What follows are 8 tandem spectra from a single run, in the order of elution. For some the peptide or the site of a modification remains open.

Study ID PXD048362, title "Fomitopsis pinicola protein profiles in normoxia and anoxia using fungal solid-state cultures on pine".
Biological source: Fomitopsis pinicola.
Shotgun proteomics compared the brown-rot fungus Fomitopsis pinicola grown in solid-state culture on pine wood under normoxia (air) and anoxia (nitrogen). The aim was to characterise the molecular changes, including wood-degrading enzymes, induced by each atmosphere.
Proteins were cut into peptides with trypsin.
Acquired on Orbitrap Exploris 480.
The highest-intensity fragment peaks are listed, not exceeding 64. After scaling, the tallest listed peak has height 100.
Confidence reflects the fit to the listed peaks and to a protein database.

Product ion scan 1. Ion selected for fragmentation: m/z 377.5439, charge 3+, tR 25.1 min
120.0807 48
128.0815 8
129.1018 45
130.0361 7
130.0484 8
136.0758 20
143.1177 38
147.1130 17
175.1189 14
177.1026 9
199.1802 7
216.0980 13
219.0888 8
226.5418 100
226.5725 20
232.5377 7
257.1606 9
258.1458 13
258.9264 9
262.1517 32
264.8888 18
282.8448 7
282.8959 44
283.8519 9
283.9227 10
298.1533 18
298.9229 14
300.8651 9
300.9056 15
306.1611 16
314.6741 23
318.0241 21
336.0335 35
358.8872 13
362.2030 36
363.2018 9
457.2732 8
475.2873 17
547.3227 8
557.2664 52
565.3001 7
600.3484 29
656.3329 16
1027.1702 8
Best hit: GLRDDVLSQK
ID confidence: probable, 90%
Peaks accounted for: 147.1130 = y1 | 362.2030 = y3 | 475.2873 = y4 | 557.2664 = b5 | 656.3329 = b6 | 129.1018 = y1-H2O | 257.1606 = y2-H2O | 258.1458 = y2-NH3 | 457.2732 = y4-H2O | 143.1177 = a2

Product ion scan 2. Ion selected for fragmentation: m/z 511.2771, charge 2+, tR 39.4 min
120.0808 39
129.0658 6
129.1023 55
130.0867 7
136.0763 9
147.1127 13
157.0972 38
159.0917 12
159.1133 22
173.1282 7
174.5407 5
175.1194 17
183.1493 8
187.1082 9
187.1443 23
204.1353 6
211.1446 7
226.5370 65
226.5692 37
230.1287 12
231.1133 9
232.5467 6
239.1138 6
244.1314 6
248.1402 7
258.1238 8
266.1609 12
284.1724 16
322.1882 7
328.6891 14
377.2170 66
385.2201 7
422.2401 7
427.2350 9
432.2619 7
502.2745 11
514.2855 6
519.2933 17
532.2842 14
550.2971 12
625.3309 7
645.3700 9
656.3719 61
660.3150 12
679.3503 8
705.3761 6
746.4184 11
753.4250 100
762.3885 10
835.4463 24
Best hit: QFTLFTHK
ID confidence: confident, 99%
Peaks accounted for: 147.1127 = y1 | 284.1724 = y2 | 385.2201 = y3 | 532.2842 = y4 | 645.3700 = y5 | 746.4184 = y6 | 129.1023 = y1-H2O | 130.0867 = y1-NH3 | 266.1609 = y2-H2O | 258.1238 = b2-H2O | 248.1402 = a2 | 502.2745 = precursor-H2O++ | 120.0808 = imm F

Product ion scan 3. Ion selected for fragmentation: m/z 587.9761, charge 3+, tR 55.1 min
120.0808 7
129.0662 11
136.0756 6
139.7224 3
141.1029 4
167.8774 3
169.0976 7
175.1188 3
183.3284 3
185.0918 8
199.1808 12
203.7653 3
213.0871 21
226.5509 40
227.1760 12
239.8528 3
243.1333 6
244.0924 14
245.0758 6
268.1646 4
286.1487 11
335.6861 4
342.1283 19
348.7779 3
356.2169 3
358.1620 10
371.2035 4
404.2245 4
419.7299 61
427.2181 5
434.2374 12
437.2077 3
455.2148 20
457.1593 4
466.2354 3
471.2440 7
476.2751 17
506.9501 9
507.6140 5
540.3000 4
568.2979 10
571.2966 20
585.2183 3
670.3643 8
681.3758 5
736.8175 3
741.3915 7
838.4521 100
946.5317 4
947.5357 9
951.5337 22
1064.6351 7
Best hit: AGDPDELIIPAVHGTTR
ID confidence: confident, 99%
Peaks accounted for: 175.1188 = y1 | 434.2374 = y4 | 571.2966 = y5 | 286.1487 = y5++ | 670.3643 = y6 | 335.6861 = y6++ | 741.3915 = y7 | 371.2035 = y7++ | 838.4521 = y8 | 419.7299 = y8++ | 951.5337 = y9 | 476.2751 = y9++ | 1064.6351 = y10 | 506.9501 = y14+++ | 129.0662 = b2 | 244.0924 = b3 | 585.2183 = b6 | 141.1029 = PA-CO internal | 169.0976 = PA internal | 185.0918 = DP-CO internal | 199.1808 = LI-CO internal | 213.0871 = DP internal | 227.1760 = LI internal | 243.1333 = EL internal | 245.0758 = DE internal | 268.1646 = PAV internal | 342.1283 = PDE internal | 356.2169 = ELI internal | 358.1620 = DEL internal | 455.2148 = PDEL internal | 457.1593 = DPDE internal | 471.2440 = DELI internal | 568.2979 = PDELI internal

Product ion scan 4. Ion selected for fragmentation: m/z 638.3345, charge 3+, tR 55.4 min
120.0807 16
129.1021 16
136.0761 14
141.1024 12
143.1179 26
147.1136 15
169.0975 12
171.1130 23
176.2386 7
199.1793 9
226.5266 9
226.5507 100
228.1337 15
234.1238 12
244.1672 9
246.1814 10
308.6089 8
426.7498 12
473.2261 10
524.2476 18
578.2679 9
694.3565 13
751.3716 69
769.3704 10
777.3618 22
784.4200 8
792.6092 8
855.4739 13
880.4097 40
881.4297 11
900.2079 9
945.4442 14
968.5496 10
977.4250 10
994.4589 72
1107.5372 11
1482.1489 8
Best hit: GTILYHVALPAAQGC[+57.0215]DVK
ID confidence: probable, 90%
Peaks accounted for: 147.1136 = y1 | 246.1814 = y2 | 578.2679 = y5 | 777.3618 = y7 | 945.4442 = y9 | 473.2261 = y9++ | 784.4200 = b7 | 855.4739 = b8 | 968.5496 = b9 | 129.1021 = y1-H2O | 244.1672 = a3 | 136.0761 = imm Y
Apparently also in the isolation window: GLLNEGGLYGER, 2+, precursor 639.33. Ions: 171.1130 = b2 | 524.2476 = y4 | 694.3565 = y6 | 751.3716 = y7 | 994.4589 = y9 | 1107.5372 = y10

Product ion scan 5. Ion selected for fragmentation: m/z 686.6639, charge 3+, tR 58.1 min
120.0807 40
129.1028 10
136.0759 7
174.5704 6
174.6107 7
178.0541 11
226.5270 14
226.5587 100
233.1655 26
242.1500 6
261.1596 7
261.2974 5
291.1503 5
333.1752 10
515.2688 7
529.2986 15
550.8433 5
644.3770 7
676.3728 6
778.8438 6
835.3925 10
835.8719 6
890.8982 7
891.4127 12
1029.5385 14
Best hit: FLQLC[+57.0215]DDHPQQFPVGEK
ID confidence: probable, 90%
Peaks accounted for: 333.1752 = y3 | 529.2986 = y5 | 676.3728 = y6 | 1029.5385 = y9 | 515.2688 = y9++ | 778.8438 = y13++ | 835.3925 = y14++ | 261.1596 = b2 | 129.1028 = y1-H2O | 890.8982 = y15-NH3++ | 233.1655 = a2 | 242.1500 = LQ internal | 120.0807 = imm F

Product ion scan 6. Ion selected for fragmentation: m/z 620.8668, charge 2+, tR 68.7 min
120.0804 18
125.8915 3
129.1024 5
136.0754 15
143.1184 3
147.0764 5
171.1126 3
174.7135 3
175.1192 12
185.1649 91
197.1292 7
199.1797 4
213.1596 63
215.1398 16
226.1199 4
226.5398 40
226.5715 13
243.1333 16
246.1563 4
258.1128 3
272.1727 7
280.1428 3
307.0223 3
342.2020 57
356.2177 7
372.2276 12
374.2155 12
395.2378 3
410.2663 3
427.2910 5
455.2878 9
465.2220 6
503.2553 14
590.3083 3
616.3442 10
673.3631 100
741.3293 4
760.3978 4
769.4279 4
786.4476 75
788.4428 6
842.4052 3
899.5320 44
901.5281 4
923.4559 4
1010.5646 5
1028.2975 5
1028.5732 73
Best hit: VIEILGIEQAR
ID confidence: confident, 99%
Peaks accounted for: 175.1192 = y1 | 246.1563 = y2 | 374.2155 = y3 | 503.2553 = y4 | 616.3442 = y5 | 673.3631 = y6 | 786.4476 = y7 | 899.5320 = y8 | 1028.5732 = y9 | 213.1596 = b2 | 342.2020 = b3 | 455.2878 = b4 | 769.4279 = y7-NH3 | 1010.5646 = y9-H2O | 185.1649 = a2 | 427.2910 = a4 | 143.1184 = LG-CO internal | 171.1126 = LG internal | 215.1398 = IE-CO internal | 243.1333 = IE internal | 356.2177 = IEI internal

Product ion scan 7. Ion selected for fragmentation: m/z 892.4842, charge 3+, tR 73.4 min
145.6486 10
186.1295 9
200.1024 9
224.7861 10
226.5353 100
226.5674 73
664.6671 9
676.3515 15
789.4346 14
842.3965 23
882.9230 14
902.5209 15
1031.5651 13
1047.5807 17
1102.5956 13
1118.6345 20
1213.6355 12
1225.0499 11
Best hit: VAGVQIHTQLAQQAQAEILTEDALK
ID confidence: probable, 90%
Peaks accounted for: 676.3515 = y6 | 789.4346 = y7 | 902.5209 = y8 | 1031.5651 = y9 | 1102.5956 = y10 | 1047.5807 = b10 | 1118.6345 = b11 | 1213.6355 = y11-NH3

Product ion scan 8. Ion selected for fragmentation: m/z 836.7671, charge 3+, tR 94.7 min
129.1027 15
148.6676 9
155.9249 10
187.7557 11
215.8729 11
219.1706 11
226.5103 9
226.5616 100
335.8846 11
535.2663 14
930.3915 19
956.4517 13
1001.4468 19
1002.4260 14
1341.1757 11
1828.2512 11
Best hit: LGKPNEMADIVLLLASNGYM[+15.9949]TNK
ID confidence: possible, 60%
Peaks accounted for: 930.3915 = y8 | 1001.4468 = y9 | 956.4517 = b9 | 535.2663 = b10++ | 129.1027 = y1-H2O